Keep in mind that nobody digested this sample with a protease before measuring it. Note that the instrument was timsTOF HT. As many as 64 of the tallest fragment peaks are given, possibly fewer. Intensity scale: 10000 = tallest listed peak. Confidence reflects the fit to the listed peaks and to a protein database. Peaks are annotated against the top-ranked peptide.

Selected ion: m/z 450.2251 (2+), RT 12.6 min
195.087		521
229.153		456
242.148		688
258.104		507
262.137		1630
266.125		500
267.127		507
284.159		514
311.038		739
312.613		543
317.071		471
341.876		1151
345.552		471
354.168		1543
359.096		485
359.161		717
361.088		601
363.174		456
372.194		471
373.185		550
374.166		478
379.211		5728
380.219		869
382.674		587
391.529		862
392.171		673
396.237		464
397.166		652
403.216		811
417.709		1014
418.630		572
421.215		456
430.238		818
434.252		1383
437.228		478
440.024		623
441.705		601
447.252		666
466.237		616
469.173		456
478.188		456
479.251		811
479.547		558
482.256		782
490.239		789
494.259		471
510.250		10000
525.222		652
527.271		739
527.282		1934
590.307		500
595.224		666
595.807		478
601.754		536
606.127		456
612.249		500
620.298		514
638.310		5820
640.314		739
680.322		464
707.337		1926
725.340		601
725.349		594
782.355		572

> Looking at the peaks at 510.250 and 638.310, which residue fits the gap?
The interval measures 128.060 and matches glutamine (Q), residue mass 128.059.

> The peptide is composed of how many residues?
9 residues long.

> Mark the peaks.
262.137,y3+
195.087,b2+
266.125,b3+
379.211,b4+
510.250,b5+
638.310,b6+
725.340,b7+
363.174,b7++
782.355,b8+
372.194,y4-H2O+
620.298,b6-H2O+
707.337,b7-H2O+
354.168,b7-H2O++
382.674,b8-H2O++
482.256,a5+
441.705,parent-NH3++
242.148,internal-GAI

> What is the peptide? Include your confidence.
HGAIMQSGV
Certainty: 0.99

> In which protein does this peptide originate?
Pyrethroid hydrolase Ces2a (Ces2a, Q8QZR3), residues 247 to 255.

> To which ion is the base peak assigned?
m/z 510.250 is due to b5+, that is, the first 5 residues (HGAIM), charge 1+.

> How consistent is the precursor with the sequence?
With a calculated m/z of 450.2238, the error comes to +2.8 ppm.

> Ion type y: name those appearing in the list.
y3.